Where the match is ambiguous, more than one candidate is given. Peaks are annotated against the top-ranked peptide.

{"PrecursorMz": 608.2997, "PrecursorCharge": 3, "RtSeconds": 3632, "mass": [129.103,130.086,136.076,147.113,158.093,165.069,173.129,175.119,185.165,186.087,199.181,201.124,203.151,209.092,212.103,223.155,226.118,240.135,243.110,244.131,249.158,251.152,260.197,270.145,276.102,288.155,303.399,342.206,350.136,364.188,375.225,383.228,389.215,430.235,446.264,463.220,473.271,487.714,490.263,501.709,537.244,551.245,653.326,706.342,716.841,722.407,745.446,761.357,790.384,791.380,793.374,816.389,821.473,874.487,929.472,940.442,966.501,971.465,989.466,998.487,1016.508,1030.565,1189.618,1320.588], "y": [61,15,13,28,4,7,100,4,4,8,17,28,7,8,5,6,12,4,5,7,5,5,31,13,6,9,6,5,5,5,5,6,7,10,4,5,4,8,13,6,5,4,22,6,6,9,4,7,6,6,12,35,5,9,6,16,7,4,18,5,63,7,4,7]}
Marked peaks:
y1	147.113
y2	260.197
y3	375.225
y4	446.264
y6	722.407
y7	821.473
y10	1189.618
y12^2	716.841
y13^2	790.384
b2	244.131
b8^2	501.709
b9^2	551.245
y1-18	129.103
y1-17	130.086
b2-18	226.118
imm(Y)	136.076
Interpretation: DKFNEC(pam)GHVLYADIK
P(correct): 70%
Measured neutral mass: 1821.877 Da

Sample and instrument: The sample was prepared from Homo sapiens. Peptides were produced with trypsin as the protease. These are HCD spectra acquired on Q Exactive HF.